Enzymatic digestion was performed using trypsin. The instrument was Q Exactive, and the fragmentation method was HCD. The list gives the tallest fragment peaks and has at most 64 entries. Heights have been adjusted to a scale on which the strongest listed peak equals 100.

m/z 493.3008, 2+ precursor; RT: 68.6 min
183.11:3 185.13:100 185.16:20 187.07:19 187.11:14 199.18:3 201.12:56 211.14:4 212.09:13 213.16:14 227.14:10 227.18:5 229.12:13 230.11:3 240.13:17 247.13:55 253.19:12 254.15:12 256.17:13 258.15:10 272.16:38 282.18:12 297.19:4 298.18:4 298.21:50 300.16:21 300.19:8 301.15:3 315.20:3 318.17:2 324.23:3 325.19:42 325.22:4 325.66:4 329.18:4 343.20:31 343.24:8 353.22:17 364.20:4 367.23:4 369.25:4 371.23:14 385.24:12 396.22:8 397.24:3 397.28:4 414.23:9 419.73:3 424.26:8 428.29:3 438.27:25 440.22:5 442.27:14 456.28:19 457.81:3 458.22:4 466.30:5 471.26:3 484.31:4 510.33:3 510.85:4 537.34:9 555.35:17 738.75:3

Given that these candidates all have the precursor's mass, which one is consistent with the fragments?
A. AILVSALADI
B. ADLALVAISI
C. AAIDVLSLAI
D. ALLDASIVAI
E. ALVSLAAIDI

A - AILVSALADI. b and y ions matched in the spectrum: 7 for A, 2 for B, 1 for C, 2 for D and 5 for E.

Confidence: almost certain, 99%
Interpreted peaks: b2 = 185.13, y2-H2O = 229.12, internal-VSA-H2O = 240.13, y2 = 247.13, internal-SAL-H2O = 254.15, internal-ALA = 256.17, internal-VSA = 258.15, internal-SAL = 272.16, internal-LVS-H2O = 282.18, b3 = 298.21, y3-H2O = 300.16, internal-LVS = 300.19, y3 = 318.17, internal-SALA = 343.20, b4 = 397.28, b5-H2O = 466.30, b5 = 484.31, b6-H2O = 537.34, b6 = 555.35